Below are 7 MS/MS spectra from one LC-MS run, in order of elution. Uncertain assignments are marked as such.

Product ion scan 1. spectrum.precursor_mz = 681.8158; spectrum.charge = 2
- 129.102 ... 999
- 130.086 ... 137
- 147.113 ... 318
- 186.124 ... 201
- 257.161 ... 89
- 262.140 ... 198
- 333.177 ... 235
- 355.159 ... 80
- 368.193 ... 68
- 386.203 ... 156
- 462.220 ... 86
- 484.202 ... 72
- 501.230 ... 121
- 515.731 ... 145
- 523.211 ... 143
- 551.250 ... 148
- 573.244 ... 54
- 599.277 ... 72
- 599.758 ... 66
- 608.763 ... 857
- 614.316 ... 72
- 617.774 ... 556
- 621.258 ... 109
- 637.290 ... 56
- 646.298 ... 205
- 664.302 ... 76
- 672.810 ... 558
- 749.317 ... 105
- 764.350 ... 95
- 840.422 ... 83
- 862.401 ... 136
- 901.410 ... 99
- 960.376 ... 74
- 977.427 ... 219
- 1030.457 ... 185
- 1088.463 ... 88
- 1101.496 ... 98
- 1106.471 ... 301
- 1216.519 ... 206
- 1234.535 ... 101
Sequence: no confident match

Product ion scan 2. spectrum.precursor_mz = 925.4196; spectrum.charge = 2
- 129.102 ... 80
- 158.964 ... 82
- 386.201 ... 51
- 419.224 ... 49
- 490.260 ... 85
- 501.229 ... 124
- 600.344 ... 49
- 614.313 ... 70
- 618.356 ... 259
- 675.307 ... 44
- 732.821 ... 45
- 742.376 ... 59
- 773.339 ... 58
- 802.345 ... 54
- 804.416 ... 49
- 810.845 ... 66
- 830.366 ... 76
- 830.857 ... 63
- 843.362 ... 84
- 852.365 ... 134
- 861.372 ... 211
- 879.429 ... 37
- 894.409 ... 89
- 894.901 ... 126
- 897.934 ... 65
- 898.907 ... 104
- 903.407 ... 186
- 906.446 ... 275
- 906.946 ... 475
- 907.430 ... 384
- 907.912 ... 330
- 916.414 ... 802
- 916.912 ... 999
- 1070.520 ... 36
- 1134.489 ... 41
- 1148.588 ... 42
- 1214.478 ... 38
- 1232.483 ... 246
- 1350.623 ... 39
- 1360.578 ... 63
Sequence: AGKEDIQHEADKANGTK and a calcium ion in place of two protons (+37.947 Da), position not fixed by the fragments [probable, 90%]
Peak assignments:
- 129.102 ... 80 [y1-H2O]
- 158.964 ... 82 [unknown]
- 386.201 ... 51 [b4]
- 419.224 ... 49 [y4]
- 490.260 ... 85 [y5]
- 501.229 ... 124 [b5]
- 600.344 ... 49 [y6-H2O]
- 614.313 ... 70 [b6]
- 618.356 ... 259 [y6]
- 675.307 ... 44 [y12++]
- 732.821 ... 45 [y13++]
- 742.376 ... 59 [b7]
- 773.339 ... 58 [b14++]
- 802.345 ... 54 [unknown]
- 804.416 ... 49 [unknown]
- 810.845 ... 66 [unknown]
- 830.366 ... 76 [unknown]
- 830.857 ... 63 [unknown]
- 843.362 ... 84 [b16-H2O++]
- 852.365 ... 134 [b16++]
- 861.372 ... 211 [unknown]
- 879.429 ... 37 [b8]
- 894.409 ... 89 [unknown]
- 894.901 ... 126 [unknown]
- 897.934 ... 65 [unknown]
- 898.907 ... 104 [unknown]
- 903.407 ... 186 [unknown]
- 906.446 ... 275 [unknown]
- 906.946 ... 475 [unknown]
- 907.430 ... 384 [unknown]
- 907.912 ... 330 [unknown]
- 916.414 ... 802 [precursor-H2O++]
- 916.912 ... 999 [precursor-NH3++]
- 1070.520 ... 36 [unknown]
- 1134.489 ... 41 [unknown]
- 1148.588 ... 42 [unknown]
- 1214.478 ... 38 [b11-H2O]
- 1232.483 ... 246 [b11]
- 1350.623 ... 39 [unknown]
- 1360.578 ... 63 [b12]

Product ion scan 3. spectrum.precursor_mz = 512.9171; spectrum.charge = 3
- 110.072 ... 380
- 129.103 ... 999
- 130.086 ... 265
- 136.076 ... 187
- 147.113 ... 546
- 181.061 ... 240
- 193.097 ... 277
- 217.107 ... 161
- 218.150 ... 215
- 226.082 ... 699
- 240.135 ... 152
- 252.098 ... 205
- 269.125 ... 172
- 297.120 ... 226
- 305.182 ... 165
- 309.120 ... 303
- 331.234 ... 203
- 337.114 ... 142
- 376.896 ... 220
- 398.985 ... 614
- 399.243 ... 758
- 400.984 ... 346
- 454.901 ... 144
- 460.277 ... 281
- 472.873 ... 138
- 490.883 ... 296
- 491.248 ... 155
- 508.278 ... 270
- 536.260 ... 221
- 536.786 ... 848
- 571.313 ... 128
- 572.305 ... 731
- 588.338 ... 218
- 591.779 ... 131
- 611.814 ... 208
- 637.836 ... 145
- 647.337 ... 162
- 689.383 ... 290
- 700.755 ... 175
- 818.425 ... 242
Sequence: ENAGGK[Hex]ETQELAK [favoured, 70%]
Peak assignments:
- 110.072 ... 380 [unknown]
- 129.103 ... 999 [y1-H2O]
- 130.086 ... 265 [y1-NH3]
- 136.076 ... 187 [unknown]
- 147.113 ... 546 [y1]
- 181.061 ... 240 [unknown]
- 193.097 ... 277 [unknown]
- 217.107 ... 161 [unknown]
- 218.150 ... 215 [y2]
- 226.082 ... 699 [b2-H2O]
- 240.135 ... 152 [unknown]
- 252.098 ... 205 [unknown]
- 269.125 ... 172 [unknown]
- 297.120 ... 226 [b3-H2O]
- 305.182 ... 165 [unknown]
- 309.120 ... 303 [unknown]
- 331.234 ... 203 [y3]
- 337.114 ... 142 [unknown]
- 376.896 ... 220 [unknown]
- 398.985 ... 614 [unknown]
- 399.243 ... 758 [unknown]
- 400.984 ... 346 [unknown]
- 454.901 ... 144 [unknown]
- 460.277 ... 281 [y4]
- 472.873 ... 138 [unknown]
- 490.883 ... 296 [unknown]
- 491.248 ... 155 [unknown]
- 508.278 ... 270 [unknown]
- 536.260 ... 221 [unknown]
- 536.786 ... 848 [unknown]
- 571.313 ... 128 [y5-NH3]
- 572.305 ... 731 [unknown]
- 588.338 ... 218 [y5]
- 591.779 ... 131 [unknown]
- 611.814 ... 208 [y10++]
- 637.836 ... 145 [unknown]
- 647.337 ... 162 [y11++]
- 689.383 ... 290 [y6]
- 700.755 ... 175 [unknown]
- 818.425 ... 242 [y7]

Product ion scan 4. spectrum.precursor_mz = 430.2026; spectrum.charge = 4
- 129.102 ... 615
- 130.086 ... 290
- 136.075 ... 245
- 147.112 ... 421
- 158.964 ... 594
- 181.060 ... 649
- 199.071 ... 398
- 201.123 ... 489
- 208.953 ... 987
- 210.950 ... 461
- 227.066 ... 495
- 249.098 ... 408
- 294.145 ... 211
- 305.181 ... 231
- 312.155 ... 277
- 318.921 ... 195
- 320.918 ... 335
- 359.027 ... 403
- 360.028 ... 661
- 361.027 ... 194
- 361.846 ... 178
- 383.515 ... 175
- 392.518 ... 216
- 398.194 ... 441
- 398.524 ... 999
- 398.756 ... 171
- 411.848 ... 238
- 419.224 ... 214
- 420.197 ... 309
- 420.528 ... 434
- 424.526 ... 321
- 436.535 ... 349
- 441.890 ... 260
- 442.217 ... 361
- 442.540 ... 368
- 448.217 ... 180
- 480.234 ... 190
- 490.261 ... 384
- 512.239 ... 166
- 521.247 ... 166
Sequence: EDIQHEADK[Hex]ANGTK [uncertain, 40%]
Peak assignments:
- 129.102 ... 615 [y1-H2O]
- 130.086 ... 290 [y1-NH3]
- 136.075 ... 245 [unknown]
- 147.112 ... 421 [y1]
- 158.964 ... 594 [unknown]
- 181.060 ... 649 [unknown]
- 199.071 ... 398 [unknown]
- 201.123 ... 489 [unknown]
- 208.953 ... 987 [unknown]
- 210.950 ... 461 [unknown]
- 227.066 ... 495 [b2-H2O]
- 249.098 ... 408 [unknown]
- 294.145 ... 211 [unknown]
- 305.181 ... 231 [y3]
- 312.155 ... 277 [unknown]
- 318.921 ... 195 [unknown]
- 320.918 ... 335 [unknown]
- 359.027 ... 403 [unknown]
- 360.028 ... 661 [unknown]
- 361.027 ... 194 [unknown]
- 361.846 ... 178 [unknown]
- 383.515 ... 175 [unknown]
- 392.518 ... 216 [unknown]
- 398.194 ... 441 [unknown]
- 398.524 ... 999 [unknown]
- 398.756 ... 171 [unknown]
- 411.848 ... 238 [unknown]
- 419.224 ... 214 [y4]
- 420.197 ... 309 [unknown]
- 420.528 ... 434 [unknown]
- 424.526 ... 321 [unknown]
- 436.535 ... 349 [unknown]
- 441.890 ... 260 [unknown]
- 442.217 ... 361 [unknown]
- 442.540 ... 368 [unknown]
- 448.217 ... 180 [y7++]
- 480.234 ... 190 [unknown]
- 490.261 ... 384 [y5]
- 512.239 ... 166 [unknown]
- 521.247 ... 166 [unknown]

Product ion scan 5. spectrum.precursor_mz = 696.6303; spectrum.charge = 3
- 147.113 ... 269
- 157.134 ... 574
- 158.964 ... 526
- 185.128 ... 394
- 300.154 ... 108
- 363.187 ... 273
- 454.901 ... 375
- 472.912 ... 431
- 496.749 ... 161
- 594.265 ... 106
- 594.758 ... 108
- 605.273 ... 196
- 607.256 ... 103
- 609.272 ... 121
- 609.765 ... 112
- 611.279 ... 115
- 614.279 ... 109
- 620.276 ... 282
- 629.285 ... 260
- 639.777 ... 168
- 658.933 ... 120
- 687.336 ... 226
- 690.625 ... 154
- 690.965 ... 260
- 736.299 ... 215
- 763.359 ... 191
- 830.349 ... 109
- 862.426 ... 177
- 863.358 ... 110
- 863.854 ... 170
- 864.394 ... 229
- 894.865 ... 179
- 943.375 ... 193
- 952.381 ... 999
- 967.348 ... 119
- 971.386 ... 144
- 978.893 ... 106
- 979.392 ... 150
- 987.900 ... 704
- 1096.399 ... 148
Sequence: LADEEEEEEKKEEDSEK with a sodium ion in place of a proton (+21.982 Da); the site is not settled [probable, 90%]
Peak assignments:
- 147.113 ... 269 [y1]
- 157.134 ... 574 [a2]
- 158.964 ... 526 [unknown]
- 185.128 ... 394 [b2]
- 300.154 ... 108 [b3]
- 363.187 ... 273 [y3]
- 454.901 ... 375 [unknown]
- 472.912 ... 431 [unknown]
- 496.749 ... 161 [y8++]
- 594.265 ... 106 [unknown]
- 594.758 ... 108 [unknown]
- 605.273 ... 196 [unknown]
- 607.256 ... 103 [y5]
- 609.272 ... 121 [unknown]
- 609.765 ... 112 [unknown]
- 611.279 ... 115 [unknown]
- 614.279 ... 109 [unknown]
- 620.276 ... 282 [unknown]
- 629.285 ... 260 [unknown]
- 639.777 ... 168 [unknown]
- 658.933 ... 120 [y16+++]
- 687.336 ... 226 [unknown]
- 690.625 ... 154 [precursor-H2O+++]
- 690.965 ... 260 [precursor-H2O+++ iso1]
- 736.299 ... 215 [y6]
- 763.359 ... 191 [unknown]
- 830.349 ... 109 [y13++]
- 862.426 ... 177 [unknown]
- 863.358 ... 110 [b14++]
- 863.854 ... 170 [b14++ iso1]
- 864.394 ... 229 [y7]
- 894.865 ... 179 [y14++]
- 943.375 ... 193 [y15-H2O++]
- 952.381 ... 999 [y15++]
- 967.348 ... 119 [b8]
- 971.386 ... 144 [b16++]
- 978.893 ... 106 [y16-H2O++]
- 979.392 ... 150 [y16-NH3++]
- 987.900 ... 704 [y16++]
- 1096.399 ... 148 [b9]

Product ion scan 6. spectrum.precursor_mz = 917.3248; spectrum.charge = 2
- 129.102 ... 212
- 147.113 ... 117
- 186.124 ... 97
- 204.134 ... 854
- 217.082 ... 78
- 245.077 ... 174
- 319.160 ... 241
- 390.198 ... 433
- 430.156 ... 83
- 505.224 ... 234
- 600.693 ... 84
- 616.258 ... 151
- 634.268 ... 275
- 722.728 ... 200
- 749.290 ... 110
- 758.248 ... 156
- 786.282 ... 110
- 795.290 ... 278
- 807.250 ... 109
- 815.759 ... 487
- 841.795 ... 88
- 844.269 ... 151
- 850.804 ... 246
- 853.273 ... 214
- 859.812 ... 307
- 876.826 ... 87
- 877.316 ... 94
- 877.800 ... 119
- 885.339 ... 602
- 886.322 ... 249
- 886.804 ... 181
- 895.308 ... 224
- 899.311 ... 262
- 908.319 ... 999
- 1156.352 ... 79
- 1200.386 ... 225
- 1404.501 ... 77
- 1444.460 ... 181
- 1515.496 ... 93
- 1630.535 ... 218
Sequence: DEGQAEATNMDEDADGK with a calcium ion in place of two protons (+37.947 Da) (unlocalised) [probable, 90%]
Peak assignments:
- 129.102 ... 212 [y1-H2O]
- 147.113 ... 117 [y1]
- 186.124 ... 97 [y2-H2O]
- 204.134 ... 854 [y2]
- 217.082 ... 78 [a2]
- 245.077 ... 174 [b2]
- 319.160 ... 241 [y3]
- 390.198 ... 433 [y4]
- 430.156 ... 83 [b4]
- 505.224 ... 234 [y5]
- 600.693 ... 84 [unknown]
- 616.258 ... 151 [y6-H2O]
- 634.268 ... 275 [y6]
- 722.728 ... 200 [unknown]
- 749.290 ... 110 [y7]
- 758.248 ... 156 [unknown]
- 786.282 ... 110 [y15-H2O++]
- 795.290 ... 278 [y15++]
- 807.250 ... 109 [unknown]
- 815.759 ... 487 [unknown]
- 841.795 ... 88 [unknown]
- 844.269 ... 151 [unknown]
- 850.804 ... 246 [y16-H2O++]
- 853.273 ... 214 [unknown]
- 859.812 ... 307 [y16++]
- 876.826 ... 87 [unknown]
- 877.316 ... 94 [unknown]
- 877.800 ... 119 [unknown]
- 885.339 ... 602 [unknown]
- 886.322 ... 249 [unknown]
- 886.804 ... 181 [unknown]
- 895.308 ... 224 [unknown]
- 899.311 ... 262 [unknown]
- 908.319 ... 999 [precursor-H2O++]
- 1156.352 ... 79 [unknown]
- 1200.386 ... 225 [b11]
- 1404.501 ... 77 [y13]
- 1444.460 ... 181 [b13]
- 1515.496 ... 93 [b14]
- 1630.535 ... 218 [b15]

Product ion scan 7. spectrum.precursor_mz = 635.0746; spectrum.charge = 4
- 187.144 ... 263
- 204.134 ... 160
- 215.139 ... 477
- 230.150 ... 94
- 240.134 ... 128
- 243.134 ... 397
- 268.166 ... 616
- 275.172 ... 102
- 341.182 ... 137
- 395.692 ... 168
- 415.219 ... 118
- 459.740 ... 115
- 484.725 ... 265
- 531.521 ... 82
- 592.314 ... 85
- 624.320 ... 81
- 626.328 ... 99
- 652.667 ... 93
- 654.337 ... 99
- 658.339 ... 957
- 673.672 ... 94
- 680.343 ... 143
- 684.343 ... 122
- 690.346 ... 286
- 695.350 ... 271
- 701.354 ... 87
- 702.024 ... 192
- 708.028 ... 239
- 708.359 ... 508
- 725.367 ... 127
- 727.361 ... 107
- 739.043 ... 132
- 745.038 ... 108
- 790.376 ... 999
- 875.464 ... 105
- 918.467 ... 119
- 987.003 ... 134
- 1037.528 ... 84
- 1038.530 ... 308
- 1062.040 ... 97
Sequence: ATIEPTANK[Hex]TTSLEKPSEAMAGK [outside chance, 35%]
Peak assignments:
- 187.144 ... 263 [unknown]
- 204.134 ... 160 [y2]
- 215.139 ... 477 [unknown]
- 230.150 ... 94 [unknown]
- 240.134 ... 128 [unknown]
- 243.134 ... 397 [unknown]
- 268.166 ... 616 [b3-H2O]
- 275.172 ... 102 [y3]
- 341.182 ... 137 [unknown]
- 395.692 ... 168 [y8++]
- 415.219 ... 118 [b4]
- 459.740 ... 115 [y9++]
- 484.725 ... 265 [unknown]
- 531.521 ... 82 [unknown]
- 592.314 ... 85 [unknown]
- 624.320 ... 81 [y12++]
- 626.328 ... 99 [unknown]
- 652.667 ... 93 [unknown]
- 654.337 ... 99 [unknown]
- 658.339 ... 957 [unknown]
- 673.672 ... 94 [unknown]
- 680.343 ... 143 [b12-H2O++]
- 684.343 ... 122 [unknown]
- 690.346 ... 286 [unknown]
- 695.350 ... 271 [unknown]
- 701.354 ... 87 [unknown]
- 702.024 ... 192 [unknown]
- 708.028 ... 239 [unknown]
- 708.359 ... 508 [y19+++]
- 725.367 ... 127 [y14++]
- 727.361 ... 107 [unknown]
- 739.043 ... 132 [unknown]
- 745.038 ... 108 [unknown]
- 790.376 ... 999 [y8]
- 875.464 ... 105 [unknown]
- 918.467 ... 119 [y9]
- 987.003 ... 134 [unknown]
- 1037.528 ... 84 [unknown]
- 1038.530 ... 308 [unknown]
- 1062.040 ... 97 [y19++]

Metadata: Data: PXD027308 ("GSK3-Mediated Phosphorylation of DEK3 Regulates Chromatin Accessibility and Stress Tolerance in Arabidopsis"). Sampled organism(s): Arabidopsis thaliana. Sample conditions: material: seedling nuclei; time: 10 days old; genotype: DEK3-GFP wild type; treatment: GFP immunoprecipitation; extract: anti-GFP pull-down of cross-linked nuclear extract. Proteolytic enzyme: trypsin. The instrument in this experiment was Q Exactive; ions were fragmented by HCD.